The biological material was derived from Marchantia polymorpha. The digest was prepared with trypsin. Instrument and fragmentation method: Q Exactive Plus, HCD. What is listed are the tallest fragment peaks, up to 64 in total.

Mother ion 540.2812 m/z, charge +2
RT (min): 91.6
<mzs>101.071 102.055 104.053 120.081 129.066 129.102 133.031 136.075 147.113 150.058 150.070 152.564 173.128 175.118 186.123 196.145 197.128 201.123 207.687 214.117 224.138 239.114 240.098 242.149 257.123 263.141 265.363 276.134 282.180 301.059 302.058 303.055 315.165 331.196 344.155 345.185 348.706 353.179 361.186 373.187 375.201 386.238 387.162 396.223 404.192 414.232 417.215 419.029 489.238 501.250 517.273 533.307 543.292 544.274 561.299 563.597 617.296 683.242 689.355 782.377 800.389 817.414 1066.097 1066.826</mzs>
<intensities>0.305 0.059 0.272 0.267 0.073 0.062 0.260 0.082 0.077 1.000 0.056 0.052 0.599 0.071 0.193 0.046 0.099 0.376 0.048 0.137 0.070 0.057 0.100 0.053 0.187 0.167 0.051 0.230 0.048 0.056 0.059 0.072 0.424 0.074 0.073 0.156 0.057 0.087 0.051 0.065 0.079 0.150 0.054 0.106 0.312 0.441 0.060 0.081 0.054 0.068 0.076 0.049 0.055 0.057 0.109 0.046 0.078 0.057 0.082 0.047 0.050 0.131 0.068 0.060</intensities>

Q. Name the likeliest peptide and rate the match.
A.
1) SLNVFQQIM, probability 99%

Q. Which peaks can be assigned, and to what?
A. 150.058 [y1], 263.141 [y2], 201.123 [b2], 315.165 [b3], 414.232 [b4], 561.299 [b5], 689.355 [b6], 817.414 [b7], 373.187 [y3-18], 396.223 [b4-18], 543.292 [b5-18], 544.274 [b5-17], 800.389 [b7-17], 173.128 [a2], 386.238 [a4], 533.307 [a5], 186.123 [internal NV-28], 214.117 [internal NV], 242.149 [internal QI], 257.123 [internal QQ], 276.134 [internal FQ], 361.186 [internal NVF], 375.201 [internal VFQ], 404.192 [internal FQQ], 517.273 [internal FQQI], 101.071 [Imm-Q], 104.053 [Imm-M], 120.081 [Imm-F]

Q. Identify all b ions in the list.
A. b2, b3, b4, b5, b6 and b7.

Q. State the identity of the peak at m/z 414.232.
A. The peak at m/z 414.232 belongs to b4, i.e. the first 4 residues (SLNV), charge 1+.